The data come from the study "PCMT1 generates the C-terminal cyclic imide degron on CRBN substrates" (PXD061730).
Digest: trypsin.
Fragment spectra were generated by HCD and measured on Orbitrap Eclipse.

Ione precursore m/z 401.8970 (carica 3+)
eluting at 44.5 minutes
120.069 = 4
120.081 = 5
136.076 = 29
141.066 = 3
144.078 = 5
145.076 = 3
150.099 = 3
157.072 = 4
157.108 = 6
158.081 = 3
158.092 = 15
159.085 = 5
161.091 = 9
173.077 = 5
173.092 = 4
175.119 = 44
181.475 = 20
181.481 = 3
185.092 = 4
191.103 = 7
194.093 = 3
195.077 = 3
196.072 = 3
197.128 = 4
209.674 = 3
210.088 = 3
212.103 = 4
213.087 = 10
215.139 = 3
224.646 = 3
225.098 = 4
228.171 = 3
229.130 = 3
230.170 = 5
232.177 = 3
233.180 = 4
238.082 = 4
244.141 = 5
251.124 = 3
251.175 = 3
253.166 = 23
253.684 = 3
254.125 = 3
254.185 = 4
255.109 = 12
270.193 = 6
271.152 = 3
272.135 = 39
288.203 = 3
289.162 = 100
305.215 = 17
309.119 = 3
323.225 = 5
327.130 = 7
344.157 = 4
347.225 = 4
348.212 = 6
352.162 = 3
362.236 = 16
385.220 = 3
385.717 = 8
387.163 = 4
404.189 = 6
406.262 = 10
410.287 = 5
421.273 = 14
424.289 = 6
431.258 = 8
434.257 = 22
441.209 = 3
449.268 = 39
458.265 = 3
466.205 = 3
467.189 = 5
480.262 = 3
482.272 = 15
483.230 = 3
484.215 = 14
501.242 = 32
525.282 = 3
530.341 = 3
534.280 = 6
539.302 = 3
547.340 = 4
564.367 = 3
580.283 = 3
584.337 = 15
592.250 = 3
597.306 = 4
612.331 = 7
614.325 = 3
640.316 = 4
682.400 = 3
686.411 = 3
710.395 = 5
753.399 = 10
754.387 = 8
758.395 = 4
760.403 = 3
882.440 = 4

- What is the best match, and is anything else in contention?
  [TMTpro]-ELRPDNR
Confidence: 0.99

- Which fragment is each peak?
  289.162 = y2, 175.119 = y1, 272.135 = y2-NH3, 501.242 = y4, 434.257 = b1, 305.215 = whole tag, 158.092 = y1-NH3, 482.272 = LRPD internal, 484.215 = y4-NH3, 753.399 = y6-NH3, 213.087 = PD internal, 406.262 = a1, 385.717 = y6^2+, 327.130 = PDN internal, 270.193 = LR internal, 404.189 = y3, 157.108 = y1-H2O, 387.163 = y3-NH3, 185.092 = PD-CO internal, 640.316 = y5-NH3, 547.340 = b2, 251.124 = y4^2+, 458.265 = b5^2+, 686.411 = b3-NH3, 271.152 = y2-H2O, 483.230 = y4-H2O

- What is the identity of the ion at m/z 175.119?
  m/z 175.119 is assigned as y1, that is, the last residue (R), charge 1+.

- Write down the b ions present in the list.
  b1, b2 and b5.

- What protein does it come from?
  Actin-binding protein WASF3 (WASF3, Q9UPY6, Homo sapiens), residues 213 to 219 (other genes whose proteins hold it: 1).